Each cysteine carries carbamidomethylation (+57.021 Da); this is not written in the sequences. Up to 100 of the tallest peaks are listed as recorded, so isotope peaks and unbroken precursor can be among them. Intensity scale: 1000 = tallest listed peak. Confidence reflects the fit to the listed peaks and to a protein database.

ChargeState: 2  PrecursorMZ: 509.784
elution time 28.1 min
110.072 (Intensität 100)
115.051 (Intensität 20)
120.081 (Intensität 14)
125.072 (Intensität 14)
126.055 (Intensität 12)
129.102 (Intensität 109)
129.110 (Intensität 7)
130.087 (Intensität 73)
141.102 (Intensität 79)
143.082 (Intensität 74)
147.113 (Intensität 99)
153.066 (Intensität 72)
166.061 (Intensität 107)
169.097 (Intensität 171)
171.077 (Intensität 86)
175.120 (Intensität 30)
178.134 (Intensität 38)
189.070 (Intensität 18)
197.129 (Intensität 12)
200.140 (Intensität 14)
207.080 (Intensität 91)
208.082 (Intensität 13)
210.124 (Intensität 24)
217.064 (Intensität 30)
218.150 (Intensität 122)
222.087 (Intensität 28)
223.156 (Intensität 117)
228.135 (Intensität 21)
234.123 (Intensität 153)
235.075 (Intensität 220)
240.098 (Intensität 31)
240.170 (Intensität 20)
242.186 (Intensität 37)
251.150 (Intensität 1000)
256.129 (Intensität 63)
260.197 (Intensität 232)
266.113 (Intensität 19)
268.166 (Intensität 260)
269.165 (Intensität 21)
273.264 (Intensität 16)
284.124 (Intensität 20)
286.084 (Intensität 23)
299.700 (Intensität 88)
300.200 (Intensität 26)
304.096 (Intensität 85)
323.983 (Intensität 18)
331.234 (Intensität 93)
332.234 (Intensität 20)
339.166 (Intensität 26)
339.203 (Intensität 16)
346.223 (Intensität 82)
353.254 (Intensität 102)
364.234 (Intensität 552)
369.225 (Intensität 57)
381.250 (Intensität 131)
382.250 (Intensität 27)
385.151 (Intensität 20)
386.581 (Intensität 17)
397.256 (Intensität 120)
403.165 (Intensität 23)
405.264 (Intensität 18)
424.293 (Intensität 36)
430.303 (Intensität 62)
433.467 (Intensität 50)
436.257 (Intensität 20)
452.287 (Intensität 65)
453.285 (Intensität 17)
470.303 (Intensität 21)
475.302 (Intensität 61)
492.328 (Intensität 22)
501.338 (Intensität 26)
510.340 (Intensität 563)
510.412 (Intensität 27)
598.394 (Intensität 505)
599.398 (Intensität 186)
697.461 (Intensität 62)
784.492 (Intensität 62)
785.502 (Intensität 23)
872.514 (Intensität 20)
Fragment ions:
147.113  y_1
218.150  y_2
331.234  y_3
430.303  y_4
501.338  y_5
598.394  y_6
299.700  y_6^2+
697.461  y_7
784.492  y_8
235.075  b_2
129.102  y_1-H2O
130.087  y_1-NH3
200.140  y_2-H2O
171.077  b_2-CH4SO
217.064  b_2-H2O
304.096  b_3-H2O
403.165  b_4-H2O
207.080  a_2
268.166  internal VPA
381.250  internal PAVI
452.287  internal PAVIA
208.082  a_2 M+1
300.200  y_6^2+ M+1
332.234  y_3 M+1
382.250  internal PAVI M+1
599.398  y_6 M+1
785.502  y_8 M+1
Rank 1: M(ox)SSVPAVIAK, very strong
Mods: oxidation on M1; Bond coverage: 8 of 9; Protein match: Melanopsin (OPN4, Q9UHM6); Precursor neutral mass: 1017.553 Da; Order not fixed by the main ion series: M1-S2

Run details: Source species: Homo sapiens. MS/MS fragmentation: HCD.